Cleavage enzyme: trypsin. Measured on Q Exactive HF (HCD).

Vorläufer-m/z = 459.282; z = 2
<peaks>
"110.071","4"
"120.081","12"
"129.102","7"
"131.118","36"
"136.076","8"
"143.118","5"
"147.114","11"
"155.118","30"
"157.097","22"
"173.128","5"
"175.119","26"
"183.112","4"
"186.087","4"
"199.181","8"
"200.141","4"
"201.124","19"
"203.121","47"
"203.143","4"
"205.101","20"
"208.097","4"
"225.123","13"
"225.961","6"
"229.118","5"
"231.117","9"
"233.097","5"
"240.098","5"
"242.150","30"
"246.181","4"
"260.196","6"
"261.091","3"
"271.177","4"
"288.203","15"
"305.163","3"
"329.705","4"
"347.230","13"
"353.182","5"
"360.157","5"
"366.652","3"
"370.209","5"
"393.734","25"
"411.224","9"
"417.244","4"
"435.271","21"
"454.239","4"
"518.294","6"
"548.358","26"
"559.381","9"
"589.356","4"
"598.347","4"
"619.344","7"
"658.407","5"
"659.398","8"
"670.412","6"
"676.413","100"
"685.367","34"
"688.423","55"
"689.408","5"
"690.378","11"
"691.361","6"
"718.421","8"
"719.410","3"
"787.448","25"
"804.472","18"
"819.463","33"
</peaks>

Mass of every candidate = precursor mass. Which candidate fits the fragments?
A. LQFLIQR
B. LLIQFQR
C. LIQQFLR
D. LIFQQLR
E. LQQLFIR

E fits best. Totals of matched b and y ions: 4 for A, 2 for B, 4 for C, 3 for D and 8 for E.

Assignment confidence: 99%
Fragment matches: 175.119: y1, 288.203: y2, 435.271: y3, 548.358: y4, 676.413: y5, 804.472: y6, 242.150: b2, 370.209: b3, 271.177: y2-NH3, 787.448: y6-NH3, 225.123: b2-NH3, 353.182: b3-NH3, 120.081: Imm-F
Likely interfering peptide: VMEVISIK (2+, m/z 459.77): 147.114: y1, 231.117: b2, 260.196: y2, 347.230: y3, 360.157: b3, 559.381: y5, 688.423: y6, 819.463: y7